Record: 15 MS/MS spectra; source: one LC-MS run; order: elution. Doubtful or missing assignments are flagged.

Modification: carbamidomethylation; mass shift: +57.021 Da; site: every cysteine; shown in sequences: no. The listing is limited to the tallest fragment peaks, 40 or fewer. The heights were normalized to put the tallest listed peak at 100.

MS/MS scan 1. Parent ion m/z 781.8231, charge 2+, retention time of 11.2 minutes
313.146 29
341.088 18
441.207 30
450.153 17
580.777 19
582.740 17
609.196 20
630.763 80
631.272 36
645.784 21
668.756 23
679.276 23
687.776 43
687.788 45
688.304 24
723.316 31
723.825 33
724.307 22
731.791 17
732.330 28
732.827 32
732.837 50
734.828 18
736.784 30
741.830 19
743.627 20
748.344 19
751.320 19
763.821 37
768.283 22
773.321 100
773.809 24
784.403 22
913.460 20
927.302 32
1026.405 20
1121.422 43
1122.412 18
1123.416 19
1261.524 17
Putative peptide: TSNPY[+79.9663]HHDQLDR (confidence 0.60)
Peak labels:
313.146 29 unassigned
341.088 18 unassigned
441.207 30 unassigned
450.153 17 unassigned
580.777 19 unassigned
582.740 17 unassigned
609.196 20 unassigned
630.763 80 y9^2
631.272 36 unassigned
645.784 21 unassigned
668.756 23 unassigned
679.276 23 y10-17^2
687.776 43 unassigned
687.788 45 y10^2
688.304 24 unassigned
723.316 31 unassigned
723.825 33 unassigned
724.307 22 unassigned
731.791 17 unassigned
732.330 28 unassigned
732.827 32 unassigned
732.837 50 precursor-98^2
734.828 18 unassigned
736.784 30 unassigned
741.830 19 unassigned
743.627 20 unassigned
748.344 19 unassigned
751.320 19 unassigned
763.821 37 unassigned
768.283 22 unassigned
773.321 100 precursor-17^2
773.809 24 unassigned
784.403 22 unassigned
913.460 20 unassigned
927.302 32 unassigned
1026.405 20 unassigned
1121.422 43 unassigned
1122.412 18 unassigned
1123.416 19 unassigned
1261.524 17 unassigned

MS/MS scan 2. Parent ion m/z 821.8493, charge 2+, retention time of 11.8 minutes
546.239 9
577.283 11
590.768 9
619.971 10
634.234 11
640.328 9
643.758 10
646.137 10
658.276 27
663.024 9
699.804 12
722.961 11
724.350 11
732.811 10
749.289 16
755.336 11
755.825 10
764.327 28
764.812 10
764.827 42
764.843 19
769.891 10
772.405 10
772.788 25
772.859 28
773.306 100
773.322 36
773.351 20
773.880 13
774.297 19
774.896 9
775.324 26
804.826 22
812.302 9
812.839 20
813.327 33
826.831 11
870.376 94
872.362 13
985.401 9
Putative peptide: DERQEDPY[+79.9663]GPQTK (confidence 0.90)
Precursor error: +10.3 ppm
Peak labels:
546.239 9 unassigned
577.283 11 unassigned
590.768 9 unassigned
619.971 10 unassigned
634.234 11 b10^2
640.328 9 unassigned
643.758 10 unassigned
646.137 10 unassigned
658.276 27 b5
663.024 9 unassigned
699.804 12 y11^2
722.961 11 unassigned
724.350 11 unassigned
732.811 10 unassigned
749.289 16 unassigned
755.336 11 unassigned
755.825 10 unassigned
764.327 28 y12^2
764.812 10 unassigned
764.827 42 y12^2 M+1
764.843 19 unassigned
769.891 10 unassigned
772.405 10 unassigned
772.788 25 unassigned
772.859 28 precursor-98^2
773.306 100 b6
773.322 36 y6
773.351 20 unassigned
773.880 13 unassigned
774.297 19 unassigned
774.896 9 unassigned
775.324 26 unassigned
804.826 22 unassigned
812.302 9 unassigned
812.839 20 precursor-18^2
813.327 33 precursor-17^2
826.831 11 unassigned
870.376 94 unassigned
872.362 13 unassigned
985.401 9 y8

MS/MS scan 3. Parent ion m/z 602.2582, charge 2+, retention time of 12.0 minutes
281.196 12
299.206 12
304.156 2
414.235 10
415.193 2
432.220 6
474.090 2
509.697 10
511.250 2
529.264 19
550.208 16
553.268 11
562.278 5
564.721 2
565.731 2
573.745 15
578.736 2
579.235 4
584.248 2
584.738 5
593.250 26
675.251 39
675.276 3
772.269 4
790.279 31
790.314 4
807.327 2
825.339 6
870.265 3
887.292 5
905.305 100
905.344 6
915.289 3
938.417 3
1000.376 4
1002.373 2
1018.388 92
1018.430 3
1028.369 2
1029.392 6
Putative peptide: GKLDDY[+79.9663]QER (confidence 0.99)
Precursor error: +4.1 ppm
Peak labels:
281.196 12 b3-18
299.206 12 b3
304.156 2 unassigned
414.235 10 b4
415.193 2 y3-17
432.220 6 y3
474.090 2 int(DDY[+79.9663])
509.697 10 y7^2
511.250 2 b5-18
529.264 19 b5
550.208 16 unassigned
553.268 11 precursor-98^2
562.278 5 unassigned
564.721 2 unassigned
565.731 2 unassigned
573.745 15 y8^2
578.736 2 unassigned
579.235 4 unassigned
584.248 2 unassigned
584.738 5 unassigned
593.250 26 precursor-18^2
675.251 39 y4
675.276 3 unassigned
772.269 4 y5-18
790.279 31 y5
790.314 4 unassigned
807.327 2 unassigned
825.339 6 unassigned
870.265 3 unassigned
887.292 5 y6-18
905.305 100 y6
905.344 6 unassigned
915.289 3 unassigned
938.417 3 unassigned
1000.376 4 y7-18
1002.373 2 unassigned
1018.388 92 y7
1018.430 3 unassigned
1028.369 2 unassigned
1029.392 6 b8

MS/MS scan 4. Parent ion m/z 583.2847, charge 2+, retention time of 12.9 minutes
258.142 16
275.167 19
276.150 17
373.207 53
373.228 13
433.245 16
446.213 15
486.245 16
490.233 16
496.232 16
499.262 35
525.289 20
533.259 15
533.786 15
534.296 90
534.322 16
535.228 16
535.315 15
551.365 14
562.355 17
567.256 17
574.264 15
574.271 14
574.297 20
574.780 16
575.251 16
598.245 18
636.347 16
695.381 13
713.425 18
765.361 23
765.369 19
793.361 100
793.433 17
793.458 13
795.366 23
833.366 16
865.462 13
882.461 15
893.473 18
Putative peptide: SVSRS[+79.9663]PVPEK (confidence 0.75); alternatively SVS[+79.9663]RSPVPEK (confidence 0.10)
The peaks do not settle the modification site.
Peak labels for the leading candidate:
258.142 16 y2-18
275.167 19 unassigned
276.150 17 y2
373.207 53 y3
373.228 13 unassigned
433.245 16 unassigned
446.213 15 unassigned
486.245 16 unassigned
490.233 16 y8^2
496.232 16 unassigned
499.262 35 b5-98
525.289 20 unassigned
533.259 15 unassigned
533.786 15 unassigned
534.296 90 precursor-98^2
534.322 16 unassigned
535.228 16 unassigned
535.315 15 unassigned
551.365 14 unassigned
562.355 17 unassigned
567.256 17 unassigned
574.264 15 unassigned
574.271 14 precursor-18^2
574.297 20 unassigned
574.780 16 precursor-17^2
575.251 16 unassigned
598.245 18 unassigned
636.347 16 unassigned
695.381 13 b7-98
713.425 18 unassigned
765.361 23 unassigned
765.369 19 a7
793.361 100 b7
793.433 17 unassigned
793.458 13 unassigned
795.366 23 unassigned
833.366 16 unassigned
865.462 13 unassigned
882.461 15 unassigned
893.473 18 unassigned

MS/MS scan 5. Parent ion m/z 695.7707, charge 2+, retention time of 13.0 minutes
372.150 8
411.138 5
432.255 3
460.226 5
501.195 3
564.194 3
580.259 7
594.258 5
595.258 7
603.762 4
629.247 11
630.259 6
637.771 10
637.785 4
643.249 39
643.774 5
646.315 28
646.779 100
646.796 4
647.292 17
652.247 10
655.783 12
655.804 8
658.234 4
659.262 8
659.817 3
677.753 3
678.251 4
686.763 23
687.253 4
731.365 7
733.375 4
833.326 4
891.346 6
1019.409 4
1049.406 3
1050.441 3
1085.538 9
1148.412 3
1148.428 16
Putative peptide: SRS[+79.9663]FSSSAEEHS (confidence 0.60); alternatively S[+79.9663]RSFSSSAEEHS (confidence 0.35)
The peaks do not settle the modification site.
Peak labels for the leading candidate:
372.150 8 y3
411.138 5 b3
432.255 3 unassigned
460.226 5 b4-98
501.195 3 y4
564.194 3 unassigned
580.259 7 unassigned
594.258 5 b11-98^2
595.258 7 unassigned
603.762 4 unassigned
629.247 11 unassigned
630.259 6 unassigned
637.771 10 unassigned
637.785 4 unassigned
643.249 39 b11^2
643.774 5 unassigned
646.315 28 unassigned
646.779 100 precursor-98^2
646.796 4 unassigned
647.292 17 unassigned
652.247 10 y11^2
655.783 12 unassigned
655.804 8 unassigned
658.234 4 unassigned
659.262 8 y6
659.817 3 unassigned
677.753 3 unassigned
678.251 4 unassigned
686.763 23 precursor-18^2
687.253 4 precursor-17^2
731.365 7 unassigned
733.375 4 unassigned
833.326 4 y8
891.346 6 unassigned
1019.409 4 unassigned
1049.406 3 y10-98
1050.441 3 b10-98
1085.538 9 unassigned
1148.412 3 unassigned
1148.428 16 b10

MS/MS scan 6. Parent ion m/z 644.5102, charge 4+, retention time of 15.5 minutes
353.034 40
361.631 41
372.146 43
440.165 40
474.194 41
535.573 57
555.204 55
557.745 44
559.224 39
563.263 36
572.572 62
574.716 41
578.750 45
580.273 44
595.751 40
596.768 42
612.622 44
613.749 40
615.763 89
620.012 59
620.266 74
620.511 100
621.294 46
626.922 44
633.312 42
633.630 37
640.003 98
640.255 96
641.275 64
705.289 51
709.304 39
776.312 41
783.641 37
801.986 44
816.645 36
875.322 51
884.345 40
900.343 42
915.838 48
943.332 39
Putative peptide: RDSSS[+79.9663]HEETGASHTLY[+79.9663]GHGVCK (confidence 0.25); alternatively RDSS[+79.9663]SHEETGASHTLY[+79.9663]GHGVCK (confidence 0.15); alternatively RDS[+79.9663]SSHEETGASHTLY[+79.9663]GHGVCK (confidence 0.15)
The peaks do not settle the modification site.
Peak labels for the leading candidate:
353.034 40 unassigned
361.631 41 unassigned
372.146 43 unassigned
440.165 40 unassigned
474.194 41 unassigned
535.573 57 unassigned
555.204 55 b9^2
557.745 44 y9^2
559.224 39 b15^3
563.263 36 unassigned
572.572 62 unassigned
574.716 41 unassigned
578.750 45 unassigned
580.273 44 unassigned
595.751 40 unassigned
596.768 42 unassigned
612.622 44 unassigned
613.749 40 b12-98^2
615.763 89 unassigned
620.012 59 precursor-98^4
620.266 74 precursor-98^4 M+1
620.511 100 precursor-98^4 M+2
621.294 46 unassigned
626.922 44 unassigned
633.312 42 unassigned
633.630 37 unassigned
640.003 98 precursor-18^4
640.255 96 precursor-17^4
641.275 64 unassigned
705.289 51 unassigned
709.304 39 unassigned
776.312 41 unassigned
783.641 37 unassigned
801.986 44 unassigned
816.645 36 unassigned
875.322 51 unassigned
884.345 40 unassigned
900.343 42 y7
915.838 48 unassigned
943.332 39 unassigned

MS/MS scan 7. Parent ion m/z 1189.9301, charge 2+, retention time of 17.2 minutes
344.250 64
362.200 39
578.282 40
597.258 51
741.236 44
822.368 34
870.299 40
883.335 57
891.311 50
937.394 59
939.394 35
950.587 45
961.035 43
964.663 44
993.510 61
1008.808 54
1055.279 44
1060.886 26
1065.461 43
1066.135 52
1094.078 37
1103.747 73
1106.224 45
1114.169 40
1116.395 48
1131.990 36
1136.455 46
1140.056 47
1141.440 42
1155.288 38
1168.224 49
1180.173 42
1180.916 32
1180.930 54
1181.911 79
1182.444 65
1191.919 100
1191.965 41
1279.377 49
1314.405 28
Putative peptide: LSS[+79.9663]EDEEEDEAEDDQSEASGK (confidence 0.45); alternatively LS[+79.9663]SEDEEEDEAEDDQSEASGK (confidence 0.40)
The peaks do not settle the modification site.
Peak labels for the leading candidate:
344.250 64 unassigned
362.200 39 y4
578.282 40 y6
597.258 51 unassigned
741.236 44 b6
822.368 34 unassigned
870.299 40 unassigned
883.335 57 unassigned
891.311 50 unassigned
937.394 59 unassigned
939.394 35 unassigned
950.587 45 unassigned
961.035 43 unassigned
964.663 44 unassigned
993.510 61 unassigned
1008.808 54 unassigned
1055.279 44 unassigned
1060.886 26 unassigned
1065.461 43 unassigned
1066.135 52 unassigned
1094.078 37 unassigned
1103.747 73 unassigned
1106.224 45 unassigned
1114.169 40 unassigned
1116.395 48 unassigned
1131.990 36 unassigned
1136.455 46 y11
1140.056 47 unassigned
1141.440 42 unassigned
1155.288 38 unassigned
1168.224 49 unassigned
1180.173 42 unassigned
1180.916 32 unassigned
1180.930 54 precursor-18^2
1181.911 79 unassigned
1182.444 65 unassigned
1191.919 100 unassigned
1191.965 41 unassigned
1279.377 49 unassigned
1314.405 28 b11

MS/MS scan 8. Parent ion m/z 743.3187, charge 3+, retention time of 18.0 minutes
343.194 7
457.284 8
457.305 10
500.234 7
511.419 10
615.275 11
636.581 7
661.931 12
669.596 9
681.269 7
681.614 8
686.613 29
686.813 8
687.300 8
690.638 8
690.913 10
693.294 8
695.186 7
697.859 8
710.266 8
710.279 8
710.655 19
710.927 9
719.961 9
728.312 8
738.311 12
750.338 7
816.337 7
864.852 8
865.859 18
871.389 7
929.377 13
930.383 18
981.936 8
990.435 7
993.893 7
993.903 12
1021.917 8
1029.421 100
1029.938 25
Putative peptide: AVAEEDNGSIGEETDSS[+79.9663]PGRK (confidence 0.65); alternatively AVAEEDNGSIGEETDS[+79.9663]SPGRK (confidence 0.15); alternatively AVAEEDNGSIGEET[+79.9663]DSSPGRK (confidence 0.05)
The peaks do not settle the modification site.
Peak labels for the leading candidate:
343.194 7 unassigned
457.284 8 y4
457.305 10 unassigned
500.234 7 b5
511.419 10 unassigned
615.275 11 unassigned
636.581 7 unassigned
661.931 12 unassigned
669.596 9 unassigned
681.269 7 unassigned
681.614 8 unassigned
686.613 29 y19^3
686.813 8 unassigned
687.300 8 unassigned
690.638 8 unassigned
690.913 10 unassigned
693.294 8 y6-18
695.186 7 unassigned
697.859 8 unassigned
710.266 8 unassigned
710.279 8 unassigned
710.655 19 precursor-98^3
710.927 9 unassigned
719.961 9 unassigned
728.312 8 unassigned
738.311 12 unassigned
750.338 7 unassigned
816.337 7 unassigned
864.852 8 y16^2
865.859 18 unassigned
871.389 7 unassigned
929.377 13 y17^2
930.383 18 unassigned
981.936 8 unassigned
990.435 7 unassigned
993.893 7 unassigned
993.903 12 y18^2
1021.917 8 unassigned
1029.421 100 y19^2
1029.938 25 unassigned

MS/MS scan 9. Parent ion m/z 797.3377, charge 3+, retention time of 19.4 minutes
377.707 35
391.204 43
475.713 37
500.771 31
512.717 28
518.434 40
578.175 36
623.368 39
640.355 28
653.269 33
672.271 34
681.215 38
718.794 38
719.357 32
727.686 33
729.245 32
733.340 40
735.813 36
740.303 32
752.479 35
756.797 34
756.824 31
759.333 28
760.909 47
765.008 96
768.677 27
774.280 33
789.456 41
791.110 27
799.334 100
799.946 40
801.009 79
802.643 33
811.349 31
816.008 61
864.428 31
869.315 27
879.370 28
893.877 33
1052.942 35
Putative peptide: RESIS[+79.9663]PQPADSACSS[+79.9663]PAPSTGK (confidence 0.25); alternatively RESIS[+79.9663]PQPADSACS[+79.9663]SPAPSTGK (confidence 0.10); alternatively RESIS[+79.9663]PQPADSACSSPAPS[+79.9663]TGK (confidence 0.05)
The peaks do not settle the modification site.
Peak labels for the leading candidate:
377.707 35 unassigned
391.204 43 unassigned
475.713 37 unassigned
500.771 31 unassigned
512.717 28 unassigned
518.434 40 unassigned
578.175 36 unassigned
623.368 39 unassigned
640.355 28 unassigned
653.269 33 b5
672.271 34 unassigned
681.215 38 unassigned
718.794 38 unassigned
719.357 32 unassigned
727.686 33 unassigned
729.245 32 unassigned
733.340 40 unassigned
735.813 36 unassigned
740.303 32 b13^2
752.479 35 unassigned
756.797 34 y15^2
756.824 31 unassigned
759.333 28 unassigned
760.909 47 unassigned
765.008 96 unassigned
768.677 27 unassigned
774.280 33 unassigned
789.456 41 unassigned
791.110 27 unassigned
799.334 100 unassigned
799.946 40 unassigned
801.009 79 unassigned
802.643 33 unassigned
811.349 31 unassigned
816.008 61 unassigned
864.428 31 unassigned
869.315 27 unassigned
879.370 28 unassigned
893.877 33 unassigned
1052.942 35 unassigned

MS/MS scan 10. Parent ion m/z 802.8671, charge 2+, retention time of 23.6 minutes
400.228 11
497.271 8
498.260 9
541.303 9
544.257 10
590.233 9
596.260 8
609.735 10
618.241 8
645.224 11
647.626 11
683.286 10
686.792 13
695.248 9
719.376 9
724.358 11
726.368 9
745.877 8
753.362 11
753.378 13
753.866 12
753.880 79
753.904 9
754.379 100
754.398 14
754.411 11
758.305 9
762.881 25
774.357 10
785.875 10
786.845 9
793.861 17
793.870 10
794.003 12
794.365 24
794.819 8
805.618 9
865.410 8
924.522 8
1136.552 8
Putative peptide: RFSGTAVY[+79.9663]ENPQR (confidence 0.50); alternatively RFS[+79.9663]GTAVYENPQR (confidence 0.05)
The peaks do not settle the modification site.
Peak labels for the leading candidate:
400.228 11 y3
497.271 8 unassigned
498.260 9 unassigned
541.303 9 unassigned
544.257 10 unassigned
590.233 9 unassigned
596.260 8 unassigned
609.735 10 unassigned
618.241 8 unassigned
645.224 11 unassigned
647.626 11 unassigned
683.286 10 unassigned
686.792 13 unassigned
695.248 9 unassigned
719.376 9 b7
724.358 11 unassigned
726.368 9 unassigned
745.877 8 unassigned
753.362 11 unassigned
753.378 13 unassigned
753.866 12 unassigned
753.880 79 precursor-98^2
753.904 9 unassigned
754.379 100 precursor-98^2 M+1
754.398 14 unassigned
754.411 11 unassigned
758.305 9 unassigned
762.881 25 unassigned
774.357 10 unassigned
785.875 10 unassigned
786.845 9 unassigned
793.861 17 precursor-18^2
793.870 10 unassigned
794.003 12 unassigned
794.365 24 precursor-17^2
794.819 8 unassigned
805.618 9 unassigned
865.410 8 unassigned
924.522 8 unassigned
1136.552 8 unassigned

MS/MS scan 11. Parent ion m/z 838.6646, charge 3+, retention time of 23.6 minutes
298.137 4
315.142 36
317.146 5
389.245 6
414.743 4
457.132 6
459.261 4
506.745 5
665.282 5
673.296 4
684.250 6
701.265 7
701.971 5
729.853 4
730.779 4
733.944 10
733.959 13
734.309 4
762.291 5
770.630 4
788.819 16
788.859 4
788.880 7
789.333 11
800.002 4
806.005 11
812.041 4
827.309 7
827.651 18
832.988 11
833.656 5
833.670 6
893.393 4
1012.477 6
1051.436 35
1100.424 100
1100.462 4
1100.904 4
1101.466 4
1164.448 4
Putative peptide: WQPDTEEEY[+79.9663]EDSS[+79.9663]GNVVNKK (confidence 0.25); alternatively WQPDTEEEY[+79.9663]EDS[+79.9663]SGNVVNKK (confidence 0.25)
The peaks do not settle the modification site.
Peak labels for the leading candidate:
298.137 4 unassigned
315.142 36 b2
317.146 5 unassigned
389.245 6 y3
414.743 4 unassigned
457.132 6 unassigned
459.261 4 unassigned
506.745 5 y9^2
665.282 5 unassigned
673.296 4 unassigned
684.250 6 unassigned
701.265 7 unassigned
701.971 5 unassigned
729.853 4 unassigned
730.779 4 unassigned
733.944 10 y18^3
733.959 13 unassigned
734.309 4 unassigned
762.291 5 unassigned
770.630 4 unassigned
788.819 16 unassigned
788.859 4 unassigned
788.880 7 unassigned
789.333 11 unassigned
800.002 4 unassigned
806.005 11 precursor-98^3
812.041 4 unassigned
827.309 7 unassigned
827.651 18 unassigned
832.988 11 precursor-17^3
833.656 5 unassigned
833.670 6 unassigned
893.393 4 unassigned
1012.477 6 y9
1051.436 35 y18-98^2
1100.424 100 y18^2
1100.462 4 unassigned
1100.904 4 unassigned
1101.466 4 unassigned
1164.448 4 y19^2

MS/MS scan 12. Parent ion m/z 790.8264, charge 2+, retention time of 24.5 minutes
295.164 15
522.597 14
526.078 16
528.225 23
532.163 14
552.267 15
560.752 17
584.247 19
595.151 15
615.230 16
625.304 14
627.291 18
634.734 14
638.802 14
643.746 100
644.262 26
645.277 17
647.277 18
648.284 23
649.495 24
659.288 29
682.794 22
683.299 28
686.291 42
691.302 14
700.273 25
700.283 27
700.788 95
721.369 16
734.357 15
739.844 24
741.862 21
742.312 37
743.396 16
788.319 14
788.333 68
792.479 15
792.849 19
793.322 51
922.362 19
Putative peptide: YRDSHEPTY[+79.9663]GIY (confidence 0.90)
Precursor error: +2.4 ppm
Peak labels:
295.164 15 y2
522.597 14 unassigned
526.078 16 unassigned
528.225 23 unassigned
532.163 14 unassigned
552.267 15 unassigned
560.752 17 unassigned
584.247 19 unassigned
595.151 15 unassigned
615.230 16 b9^2
625.304 14 unassigned
627.291 18 unassigned
634.734 14 b10-18^2
638.802 14 unassigned
643.746 100 b10^2
644.262 26 unassigned
645.277 17 unassigned
647.277 18 unassigned
648.284 23 unassigned
649.495 24 unassigned
659.288 29 b5
682.794 22 unassigned
683.299 28 unassigned
686.291 42 unassigned
691.302 14 unassigned
700.273 25 unassigned
700.283 27 b11^2
700.788 95 y11-17^2
721.369 16 unassigned
734.357 15 unassigned
739.844 24 unassigned
741.862 21 unassigned
742.312 37 unassigned
743.396 16 unassigned
788.319 14 unassigned
788.333 68 b6
792.479 15 unassigned
792.849 19 unassigned
793.322 51 y6
922.362 19 y7

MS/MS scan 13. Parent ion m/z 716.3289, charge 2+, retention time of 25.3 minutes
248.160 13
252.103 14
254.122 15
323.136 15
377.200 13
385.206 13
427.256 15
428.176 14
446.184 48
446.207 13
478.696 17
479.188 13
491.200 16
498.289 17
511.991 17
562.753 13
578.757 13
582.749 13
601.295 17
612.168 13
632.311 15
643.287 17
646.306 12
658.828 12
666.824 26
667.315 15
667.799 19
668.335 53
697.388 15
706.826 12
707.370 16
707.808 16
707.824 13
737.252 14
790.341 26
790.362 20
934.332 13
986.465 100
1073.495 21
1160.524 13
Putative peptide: PSSSSPVAY[+79.9663]VETK (confidence 0.85)
Precursor error: +7.1 ppm
Peak labels:
248.160 13 y2
252.103 14 unassigned
254.122 15 unassigned
323.136 15 unassigned
377.200 13 y3
385.206 13 unassigned
427.256 15 unassigned
428.176 14 b5-18
446.184 48 b5
446.207 13 unassigned
478.696 17 unassigned
479.188 13 unassigned
491.200 16 unassigned
498.289 17 unassigned
511.991 17 unassigned
562.753 13 unassigned
578.757 13 unassigned
582.749 13 unassigned
601.295 17 unassigned
612.168 13 unassigned
632.311 15 unassigned
643.287 17 unassigned
646.306 12 unassigned
658.828 12 unassigned
666.824 26 unassigned
667.315 15 unassigned
667.799 19 y12^2
668.335 53 unassigned
697.388 15 unassigned
706.826 12 unassigned
707.370 16 unassigned
707.808 16 precursor-17^2
707.824 13 unassigned
737.252 14 unassigned
790.341 26 y6
790.362 20 unassigned
934.332 13 unassigned
986.465 100 y8
1073.495 21 y9
1160.524 13 y10

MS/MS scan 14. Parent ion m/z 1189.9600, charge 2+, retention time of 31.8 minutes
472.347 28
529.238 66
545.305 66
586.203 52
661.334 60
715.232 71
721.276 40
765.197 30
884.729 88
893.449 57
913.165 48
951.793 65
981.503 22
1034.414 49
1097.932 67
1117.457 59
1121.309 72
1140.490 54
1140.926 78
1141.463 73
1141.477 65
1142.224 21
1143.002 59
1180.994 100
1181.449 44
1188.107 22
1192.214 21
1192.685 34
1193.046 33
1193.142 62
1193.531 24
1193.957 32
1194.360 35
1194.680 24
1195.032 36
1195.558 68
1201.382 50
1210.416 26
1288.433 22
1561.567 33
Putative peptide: FYCDYCDTYLT[+79.9663]HDSPSVR (confidence 0.55)
Peak labels:
472.347 28 unassigned
529.238 66 unassigned
545.305 66 y5
586.203 52 b4
661.334 60 unassigned
715.232 71 unassigned
721.276 40 unassigned
765.197 30 unassigned
884.729 88 unassigned
893.449 57 unassigned
913.165 48 unassigned
951.793 65 unassigned
981.503 22 unassigned
1034.414 49 unassigned
1097.932 67 unassigned
1117.457 59 unassigned
1121.309 72 unassigned
1140.490 54 unassigned
1140.926 78 unassigned
1141.463 73 unassigned
1141.477 65 unassigned
1142.224 21 unassigned
1143.002 59 unassigned
1180.994 100 unassigned
1181.449 44 precursor-17^2
1188.107 22 unassigned
1192.214 21 unassigned
1192.685 34 unassigned
1193.046 33 unassigned
1193.142 62 unassigned
1193.531 24 unassigned
1193.957 32 unassigned
1194.360 35 unassigned
1194.680 24 unassigned
1195.032 36 unassigned
1195.558 68 unassigned
1201.382 50 unassigned
1210.416 26 unassigned
1288.433 22 b9
1561.567 33 unassigned

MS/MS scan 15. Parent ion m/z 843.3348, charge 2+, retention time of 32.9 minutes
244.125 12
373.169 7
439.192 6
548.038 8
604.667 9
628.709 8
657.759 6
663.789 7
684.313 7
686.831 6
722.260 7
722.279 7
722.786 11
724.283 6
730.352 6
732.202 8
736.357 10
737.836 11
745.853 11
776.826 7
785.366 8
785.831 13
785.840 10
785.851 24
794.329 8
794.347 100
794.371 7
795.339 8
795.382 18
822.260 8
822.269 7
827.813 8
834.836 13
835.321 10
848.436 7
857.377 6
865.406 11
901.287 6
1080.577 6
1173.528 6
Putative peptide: DKEPFTFS[+79.9663]S[+79.9663]PASGR (confidence 0.35); alternatively DKEPFTFSS[+79.9663]PAS[+79.9663]GR (confidence 0.35); alternatively DKEPFTFS[+79.9663]SPAS[+79.9663]GR (confidence 0.15)
The peaks do not settle the modification site.
Peak labels for the leading candidate:
244.125 12 b2
373.169 7 b3
439.192 6 unassigned
548.038 8 unassigned
604.667 9 unassigned
628.709 8 unassigned
657.759 6 unassigned
663.789 7 unassigned
684.313 7 unassigned
686.831 6 unassigned
722.260 7 unassigned
722.279 7 unassigned
722.786 11 unassigned
724.283 6 unassigned
730.352 6 unassigned
732.202 8 unassigned
736.357 10 unassigned
737.836 11 unassigned
745.853 11 unassigned
776.826 7 y13-18^2
785.366 8 unassigned
785.831 13 y13^2
785.840 10 unassigned
785.851 24 unassigned
794.329 8 unassigned
794.347 100 precursor-98^2
794.371 7 unassigned
795.339 8 unassigned
795.382 18 unassigned
822.260 8 unassigned
822.269 7 unassigned
827.813 8 unassigned
834.836 13 precursor-17^2
835.321 10 unassigned
848.436 7 unassigned
857.377 6 unassigned
865.406 11 b7
901.287 6 unassigned
1080.577 6 unassigned
1173.528 6 unassigned

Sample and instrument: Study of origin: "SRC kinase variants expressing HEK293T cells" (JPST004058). Origin (species): Homo sapiens. Sample conditions: strain: HEK293T; material: cell lysate; extract: TiO2 phosphopeptide enrichment. Cleaved with trypsin.